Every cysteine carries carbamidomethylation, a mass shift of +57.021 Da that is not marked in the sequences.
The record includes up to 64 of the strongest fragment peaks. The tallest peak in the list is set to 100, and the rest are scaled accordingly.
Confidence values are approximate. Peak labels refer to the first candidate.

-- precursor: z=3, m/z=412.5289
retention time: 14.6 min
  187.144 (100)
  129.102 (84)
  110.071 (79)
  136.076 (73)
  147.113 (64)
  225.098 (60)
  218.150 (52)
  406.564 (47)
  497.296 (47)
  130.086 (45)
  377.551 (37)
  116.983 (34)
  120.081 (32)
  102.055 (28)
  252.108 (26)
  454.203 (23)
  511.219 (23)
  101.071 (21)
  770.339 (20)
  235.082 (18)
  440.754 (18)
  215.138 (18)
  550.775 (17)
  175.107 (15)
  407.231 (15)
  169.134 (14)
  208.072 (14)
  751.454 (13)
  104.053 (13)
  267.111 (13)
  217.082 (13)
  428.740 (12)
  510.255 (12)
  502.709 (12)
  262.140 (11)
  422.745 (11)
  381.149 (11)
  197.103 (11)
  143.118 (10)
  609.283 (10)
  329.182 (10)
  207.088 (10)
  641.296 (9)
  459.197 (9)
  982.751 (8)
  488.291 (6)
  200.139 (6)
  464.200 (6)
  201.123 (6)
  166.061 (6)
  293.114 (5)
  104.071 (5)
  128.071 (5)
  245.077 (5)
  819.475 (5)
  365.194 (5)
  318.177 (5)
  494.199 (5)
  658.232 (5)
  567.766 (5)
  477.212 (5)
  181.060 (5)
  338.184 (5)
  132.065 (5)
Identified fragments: [(147.113, "y1"), (218.150, "y2"), (510.255, "y4"), (641.296, "y5"), (770.339, "y6"), (454.203, "y7++"), (511.219, "y8++"), (567.766, "y9++"), (215.138, "b2"), (329.182, "b3"), (129.102, "y1-H2O"), (130.086, "y1-NH3"), (200.139, "y2-H2O"), (201.123, "y2-NH3"), (502.709, "y8-NH3++"), (187.144, "a2"), (252.108, "int. NH"), (293.114, "int. YE"), (365.194, "int. LNH"), (381.149, "int. NHE"), (102.055, "imm E"), (104.053, "imm M"), (110.071, "imm H"), (136.076, "imm Y")]
ID: TLNHEMYEAK (confident)
Modifications: none; Calculated monoisotopic mass: 1234.5652 Da; Mass error: -0.3 ppm; Share of listed intensity explained: 55%; Bonds covered: 8 of 9

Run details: The sample under study is from Homo sapiens. Sample conditions: method: Q Exactive, LC-MS/MS. Tandem mass spectra were obtained by HCD.